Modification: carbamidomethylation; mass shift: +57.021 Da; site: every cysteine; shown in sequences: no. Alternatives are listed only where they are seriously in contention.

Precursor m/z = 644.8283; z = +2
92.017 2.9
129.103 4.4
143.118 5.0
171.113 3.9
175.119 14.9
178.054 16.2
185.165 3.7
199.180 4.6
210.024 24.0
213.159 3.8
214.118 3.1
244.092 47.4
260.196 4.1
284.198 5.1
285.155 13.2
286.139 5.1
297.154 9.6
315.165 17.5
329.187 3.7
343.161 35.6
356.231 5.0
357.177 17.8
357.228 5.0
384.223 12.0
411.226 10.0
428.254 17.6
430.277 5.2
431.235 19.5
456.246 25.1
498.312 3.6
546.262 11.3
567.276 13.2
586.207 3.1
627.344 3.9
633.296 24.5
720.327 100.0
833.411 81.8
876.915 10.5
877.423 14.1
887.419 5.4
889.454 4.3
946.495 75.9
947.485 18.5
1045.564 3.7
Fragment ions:
m/z 175.119: y(1)+ +R
m/z 431.235: y(4)+ +AAN
m/z 546.262: y(5)+ +D
m/z 633.296: y(6)+ +S
m/z 720.327: y(7)+ +S
m/z 833.411: y(8)+ +I
m/z 946.495: y(9)+ +L
m/z 1045.564: y(10)+ +V
m/z 244.092: b(3)+ +GDA
m/z 343.161: b(4)+ +V
m/z 456.246: b(5)+ +L
m/z 315.165: a(4)+
m/z 428.254: a(5)+
m/z 143.118: int AV-CO
m/z 171.113: int AV
m/z 185.165: int VL-CO
m/z 213.159: int VL
m/z 284.198: int AVL
m/z 286.139: int DAV
Suggested sequence: GDAVLISSDAANR [very strong]
Modifications: none
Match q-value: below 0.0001
From protein: Cytochrome P450 (RAM_36020, A0A9R0P3P4)
Residues: 311-323
Organism: Amycolatopsis mediterranei
Precursor neutral mass: 1287.642 Da

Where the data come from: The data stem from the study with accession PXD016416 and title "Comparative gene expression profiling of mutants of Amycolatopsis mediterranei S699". This sample is of Amycolatopsis mediterranei S699 origin. Experimental condition: material: cells. Proteins were proteolysed with trypsin. The peptides were measured on Q Exactive.